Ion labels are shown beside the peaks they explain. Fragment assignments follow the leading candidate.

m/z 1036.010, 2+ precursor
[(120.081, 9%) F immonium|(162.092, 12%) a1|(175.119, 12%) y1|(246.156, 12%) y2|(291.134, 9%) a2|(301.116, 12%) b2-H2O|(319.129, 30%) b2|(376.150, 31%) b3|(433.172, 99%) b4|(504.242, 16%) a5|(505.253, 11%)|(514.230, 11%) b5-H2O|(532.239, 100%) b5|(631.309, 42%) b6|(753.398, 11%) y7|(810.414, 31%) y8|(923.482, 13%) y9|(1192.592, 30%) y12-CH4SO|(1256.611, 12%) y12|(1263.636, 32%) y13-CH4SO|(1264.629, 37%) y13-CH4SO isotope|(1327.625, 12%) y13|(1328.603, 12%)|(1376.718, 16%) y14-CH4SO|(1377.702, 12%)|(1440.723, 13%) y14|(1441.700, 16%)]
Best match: [Acetyl]-FEGGVVIAADM[Oxidation]LGSYGSLAR, probable
Mods: acetylation on the N-terminus and oxidation on M11 | Calculated monoisotopic mass: 2070.0092 Da | Explained intensity: 92% | Bonds covered: 12 of 19 | Taxon: Homo sapiens | Neutral mass: 2070.005 Da | Order not fixed by the main ion series: F1-E2, A9-M11, S14-L18

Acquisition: The sample derives from Homo sapiens. Conditions of this sample: strain: HCT116; material: cells; genotype: PSMD6-EGFP-3xFLAG knock-in (homozygous); treatment: formaldehyde cross-linking 0.2%; extract: anti-FLAG pull-down, FLAG peptide elution. The enzyme used for digestion was trypsin. Instrument = Q Exactive; fragmentation = HCD.